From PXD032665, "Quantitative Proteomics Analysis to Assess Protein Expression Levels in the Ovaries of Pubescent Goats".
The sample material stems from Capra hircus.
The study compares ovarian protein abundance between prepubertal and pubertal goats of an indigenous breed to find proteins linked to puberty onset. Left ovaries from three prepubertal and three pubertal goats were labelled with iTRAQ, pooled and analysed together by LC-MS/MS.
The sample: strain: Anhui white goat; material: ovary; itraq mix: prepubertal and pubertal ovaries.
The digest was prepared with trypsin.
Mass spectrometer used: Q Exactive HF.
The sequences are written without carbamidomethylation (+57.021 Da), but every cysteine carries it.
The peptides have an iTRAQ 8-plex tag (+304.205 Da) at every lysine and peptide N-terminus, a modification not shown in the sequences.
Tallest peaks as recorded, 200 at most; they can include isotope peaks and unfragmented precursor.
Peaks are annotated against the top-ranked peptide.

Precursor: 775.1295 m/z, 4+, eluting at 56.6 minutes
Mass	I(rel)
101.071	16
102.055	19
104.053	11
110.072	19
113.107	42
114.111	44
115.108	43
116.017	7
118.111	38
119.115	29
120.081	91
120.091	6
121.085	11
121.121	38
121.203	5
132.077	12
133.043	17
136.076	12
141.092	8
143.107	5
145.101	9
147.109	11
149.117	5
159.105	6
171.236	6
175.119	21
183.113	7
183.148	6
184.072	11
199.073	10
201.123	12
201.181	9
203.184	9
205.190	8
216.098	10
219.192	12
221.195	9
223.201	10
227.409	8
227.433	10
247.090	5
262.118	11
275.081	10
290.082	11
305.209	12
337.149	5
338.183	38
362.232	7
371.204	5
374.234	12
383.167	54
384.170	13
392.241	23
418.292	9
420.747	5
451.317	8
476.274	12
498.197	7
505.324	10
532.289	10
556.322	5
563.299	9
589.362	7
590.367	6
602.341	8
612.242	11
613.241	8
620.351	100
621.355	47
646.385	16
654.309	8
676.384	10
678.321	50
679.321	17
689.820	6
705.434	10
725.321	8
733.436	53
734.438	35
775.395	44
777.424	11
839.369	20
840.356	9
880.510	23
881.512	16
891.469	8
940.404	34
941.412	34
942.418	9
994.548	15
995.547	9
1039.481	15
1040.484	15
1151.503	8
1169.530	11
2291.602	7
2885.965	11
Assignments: immonium Q (101.071), immonium E (102.055), immonium M (104.053), tag reporter (113.107), tag reporter (114.111), tag reporter (115.108), tag reporter (118.111), tag reporter (119.115), tag reporter (121.121), immonium C(cam) (133.043), immonium Y (136.076), y1 (175.119), y2 (338.183), b1 (362.232), b2 (476.274), b3 (589.362), b3 iso1 (590.367), b4 (646.385), y6 (678.321), y6 iso1 (679.321), b5 (777.424), b6 (891.469), y10 (1151.503)
Hits:
1. GNLGMNCQQALQTLIQETDPGADYR, 0.90
Precursor error: -0.7 ppm | Intensity explained: 31% | Cleavages seen: 10 of 24 | Observed mass: 3096.489 Da